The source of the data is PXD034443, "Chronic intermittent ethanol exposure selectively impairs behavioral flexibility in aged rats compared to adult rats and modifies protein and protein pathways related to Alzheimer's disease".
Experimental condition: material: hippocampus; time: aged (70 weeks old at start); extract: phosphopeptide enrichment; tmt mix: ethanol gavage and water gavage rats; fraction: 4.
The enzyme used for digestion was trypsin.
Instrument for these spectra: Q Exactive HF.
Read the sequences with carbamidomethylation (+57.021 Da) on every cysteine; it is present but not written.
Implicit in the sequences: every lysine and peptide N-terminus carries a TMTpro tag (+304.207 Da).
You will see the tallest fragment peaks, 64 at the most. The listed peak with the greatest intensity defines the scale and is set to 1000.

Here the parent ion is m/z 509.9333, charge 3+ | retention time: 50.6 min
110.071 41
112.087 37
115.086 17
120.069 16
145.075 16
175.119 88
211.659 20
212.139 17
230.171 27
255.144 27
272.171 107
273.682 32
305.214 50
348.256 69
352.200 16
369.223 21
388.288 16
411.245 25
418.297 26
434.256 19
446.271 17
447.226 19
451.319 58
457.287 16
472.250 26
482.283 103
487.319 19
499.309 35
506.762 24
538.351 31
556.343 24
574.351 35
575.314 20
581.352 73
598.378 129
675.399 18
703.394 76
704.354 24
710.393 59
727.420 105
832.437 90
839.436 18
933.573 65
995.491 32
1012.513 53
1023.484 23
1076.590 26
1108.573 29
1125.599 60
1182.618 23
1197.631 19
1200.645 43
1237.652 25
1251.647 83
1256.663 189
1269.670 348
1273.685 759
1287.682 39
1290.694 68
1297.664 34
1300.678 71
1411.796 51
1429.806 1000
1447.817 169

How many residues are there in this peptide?
The peptide has 10 residues.

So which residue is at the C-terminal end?
Arginine (R).

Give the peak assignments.
y1 175.119, y2 272.171, y4 499.309, y5 598.378, y6 727.420, y8²⁺ 472.250, b1 418.297, y2-NH3 255.144, y3-NH3 411.245, y4-NH3 482.283, y5-NH3 581.352, y6-NH3 710.393, y7-NH3 839.436, y9-H3PO4 1012.513, y9-H3PO4²⁺ 506.762, b2-H3PO4 487.319, b3-H3PO4 574.351, b4-H3PO4 703.394, b5-H3PO4 832.437, immonium R-NH3 112.087, cleaved tag 305.214

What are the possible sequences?
LS(ph)SEEVARPR
Assignment confidence: 95%
Close rivals: n/a